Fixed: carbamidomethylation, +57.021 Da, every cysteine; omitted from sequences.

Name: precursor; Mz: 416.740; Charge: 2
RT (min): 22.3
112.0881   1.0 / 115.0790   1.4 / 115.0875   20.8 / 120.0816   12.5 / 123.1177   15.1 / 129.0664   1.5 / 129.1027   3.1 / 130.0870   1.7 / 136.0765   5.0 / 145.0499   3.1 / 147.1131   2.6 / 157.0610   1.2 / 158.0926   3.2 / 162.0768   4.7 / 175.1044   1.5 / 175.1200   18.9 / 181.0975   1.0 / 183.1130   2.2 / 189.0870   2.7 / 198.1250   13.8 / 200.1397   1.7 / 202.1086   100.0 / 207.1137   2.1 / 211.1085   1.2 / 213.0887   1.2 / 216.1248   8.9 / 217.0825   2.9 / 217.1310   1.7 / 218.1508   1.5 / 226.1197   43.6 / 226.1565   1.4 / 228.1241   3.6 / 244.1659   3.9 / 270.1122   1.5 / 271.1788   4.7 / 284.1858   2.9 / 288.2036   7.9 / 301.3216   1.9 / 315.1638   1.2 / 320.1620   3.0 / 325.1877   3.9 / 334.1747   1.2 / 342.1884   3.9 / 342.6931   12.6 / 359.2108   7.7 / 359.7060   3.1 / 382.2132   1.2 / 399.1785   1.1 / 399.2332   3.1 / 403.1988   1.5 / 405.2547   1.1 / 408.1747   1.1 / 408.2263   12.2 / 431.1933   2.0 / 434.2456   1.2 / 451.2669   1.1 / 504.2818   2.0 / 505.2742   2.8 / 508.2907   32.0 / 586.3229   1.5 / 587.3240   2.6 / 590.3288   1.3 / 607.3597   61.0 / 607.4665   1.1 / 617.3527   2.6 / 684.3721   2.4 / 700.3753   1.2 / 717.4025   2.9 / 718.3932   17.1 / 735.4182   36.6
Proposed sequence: PQVGYIR
How sure: confident, 99%
Other candidates: none in contention
Modifications: none
Bonds covered: 6 of 6
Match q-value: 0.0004
Neutral mass: 831.465 Da
Residues the ladder does not order: none
Peaks accounted for:
175.1200 → y1
288.2036 → y2
451.2669 → y3
508.2907 → y4
607.3597 → y5
735.4182 → y6
226.1197 → b2
325.1877 → b3
382.2132 → b4
158.0926 → y1-NH3
271.1788 → y2-NH3
434.2456 → y3-NH3
590.3288 → y5-NH3
718.3932 → y6-NH3
198.1250 → a2
408.2263 → prec-NH3 2+
320.1620 → VGY internal
112.0881 → imm. R-NH3
136.0765 → imm. Y

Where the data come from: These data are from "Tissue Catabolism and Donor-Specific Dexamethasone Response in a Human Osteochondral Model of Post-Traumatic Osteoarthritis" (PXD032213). The specimen is from Homo sapiens. Sample details: material: explant culture medium; clinical group: normal (Collins grade 0-1); treatment: mechanical injury + TNF-alpha/IL-6/sIL-6R; dose: 60% strain impact; 25 ng/mL TNF-alpha + 50 ng/mL IL-6 + 250 ng/mL sIL-6R; time: pooled medium days 3-21; medium: low-glucose phenol red-free DMEM. Digested with trypsin. Data were collected with HCD fragmentation on Q Exactive HF-X.